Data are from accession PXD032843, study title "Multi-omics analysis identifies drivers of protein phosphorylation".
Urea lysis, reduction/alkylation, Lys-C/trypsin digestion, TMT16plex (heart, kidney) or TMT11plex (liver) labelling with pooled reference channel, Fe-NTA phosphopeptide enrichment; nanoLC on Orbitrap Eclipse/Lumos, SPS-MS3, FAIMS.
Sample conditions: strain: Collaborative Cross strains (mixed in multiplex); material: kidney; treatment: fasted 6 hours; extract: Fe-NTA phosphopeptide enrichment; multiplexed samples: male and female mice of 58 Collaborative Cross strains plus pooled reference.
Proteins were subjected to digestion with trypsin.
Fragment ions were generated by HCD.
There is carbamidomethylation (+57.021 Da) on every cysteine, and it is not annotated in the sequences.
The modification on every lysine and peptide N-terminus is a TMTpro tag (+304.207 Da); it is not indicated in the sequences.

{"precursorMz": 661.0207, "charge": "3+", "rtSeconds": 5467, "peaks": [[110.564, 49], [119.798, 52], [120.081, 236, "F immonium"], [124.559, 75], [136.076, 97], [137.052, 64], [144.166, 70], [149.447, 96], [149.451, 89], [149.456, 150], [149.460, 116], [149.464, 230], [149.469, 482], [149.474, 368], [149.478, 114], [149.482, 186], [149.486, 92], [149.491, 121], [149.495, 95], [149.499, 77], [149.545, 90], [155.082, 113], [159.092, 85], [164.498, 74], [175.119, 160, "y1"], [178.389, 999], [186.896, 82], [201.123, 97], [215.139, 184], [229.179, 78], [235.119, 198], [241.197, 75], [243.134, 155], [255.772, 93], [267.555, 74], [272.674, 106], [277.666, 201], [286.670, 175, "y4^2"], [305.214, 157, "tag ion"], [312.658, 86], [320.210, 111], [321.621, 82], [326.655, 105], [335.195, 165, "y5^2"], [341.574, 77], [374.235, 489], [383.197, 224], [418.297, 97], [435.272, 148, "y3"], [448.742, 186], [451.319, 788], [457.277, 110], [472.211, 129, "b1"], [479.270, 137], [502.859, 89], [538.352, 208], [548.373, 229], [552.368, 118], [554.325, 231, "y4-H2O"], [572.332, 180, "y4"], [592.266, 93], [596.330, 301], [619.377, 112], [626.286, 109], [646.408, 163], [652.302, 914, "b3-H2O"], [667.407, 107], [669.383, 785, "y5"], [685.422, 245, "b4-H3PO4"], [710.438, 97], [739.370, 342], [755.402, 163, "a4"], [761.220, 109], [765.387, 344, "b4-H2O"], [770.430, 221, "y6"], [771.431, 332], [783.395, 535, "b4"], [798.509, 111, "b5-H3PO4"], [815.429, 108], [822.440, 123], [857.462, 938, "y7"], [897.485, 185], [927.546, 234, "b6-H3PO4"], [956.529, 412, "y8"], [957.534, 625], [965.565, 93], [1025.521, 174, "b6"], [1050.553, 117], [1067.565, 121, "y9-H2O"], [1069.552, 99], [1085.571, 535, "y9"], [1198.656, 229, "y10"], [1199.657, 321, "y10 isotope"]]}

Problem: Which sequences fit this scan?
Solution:
1) S(ph)PTLLEVSTPHFLR [very strong]

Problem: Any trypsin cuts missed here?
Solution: The peptide contains none.

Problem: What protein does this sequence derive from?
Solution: Potassium voltage-gated channel subfamily KQT member 1 (Kcnq1, P97414), residues 467 to 480.

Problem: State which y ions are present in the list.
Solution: y1, y3, y4, y5, y6, y7, y8, y9 and y10.

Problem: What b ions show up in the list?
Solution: b1, b4 and b6.